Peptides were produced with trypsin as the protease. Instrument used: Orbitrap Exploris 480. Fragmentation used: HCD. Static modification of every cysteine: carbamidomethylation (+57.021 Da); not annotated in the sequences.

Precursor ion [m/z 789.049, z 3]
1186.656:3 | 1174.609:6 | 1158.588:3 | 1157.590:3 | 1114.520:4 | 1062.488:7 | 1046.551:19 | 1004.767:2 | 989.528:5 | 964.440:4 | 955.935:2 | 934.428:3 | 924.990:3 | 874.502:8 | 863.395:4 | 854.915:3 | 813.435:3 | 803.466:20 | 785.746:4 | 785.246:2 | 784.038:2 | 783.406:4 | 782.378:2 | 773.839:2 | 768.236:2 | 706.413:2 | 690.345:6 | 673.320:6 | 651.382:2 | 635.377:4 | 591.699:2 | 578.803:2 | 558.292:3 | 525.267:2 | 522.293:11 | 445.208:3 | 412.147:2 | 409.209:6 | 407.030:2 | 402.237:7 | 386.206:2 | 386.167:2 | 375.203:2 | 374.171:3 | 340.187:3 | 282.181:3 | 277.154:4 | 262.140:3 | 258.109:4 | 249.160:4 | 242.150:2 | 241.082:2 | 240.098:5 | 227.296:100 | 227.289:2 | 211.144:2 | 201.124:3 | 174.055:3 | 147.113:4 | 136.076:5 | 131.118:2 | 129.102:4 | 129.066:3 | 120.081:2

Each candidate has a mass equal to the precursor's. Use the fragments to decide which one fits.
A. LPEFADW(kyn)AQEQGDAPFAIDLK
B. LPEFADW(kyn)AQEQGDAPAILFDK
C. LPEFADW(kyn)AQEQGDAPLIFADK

B, which is LPEFADW(kyn)AQEQGDAPAILFDK. Count of matched b and y ions: 15 for A, 19 for B and 16 for C.

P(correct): 90%
Marked peaks: 120.08 -> imm F | 129.10 -> y1-H2O | 147.11 -> y1 | 211.14 -> b2 | 262.14 -> y2 | 282.18 -> int(PAI) | 340.19 -> b3 | 374.17 -> int(PEF) | 386.17 -> int(QEQ) | 402.24 -> y7++ | 409.21 -> y3 | 445.21 -> int(PEFA) | 522.29 -> y4 | 558.29 -> b5 | 578.80 -> y11-H2O++ | 635.38 -> y5 | 673.32 -> b6 | 706.41 -> y6 | 803.47 -> y7 | 863.40 -> b7 | 874.50 -> y8 | 934.43 -> b8 | 989.53 -> y9 | 1046.55 -> y10 | 1062.49 -> b9 | 1157.59 -> y11-NH3 | 1158.59 -> y11-NH3 isotope | 1174.61 -> y11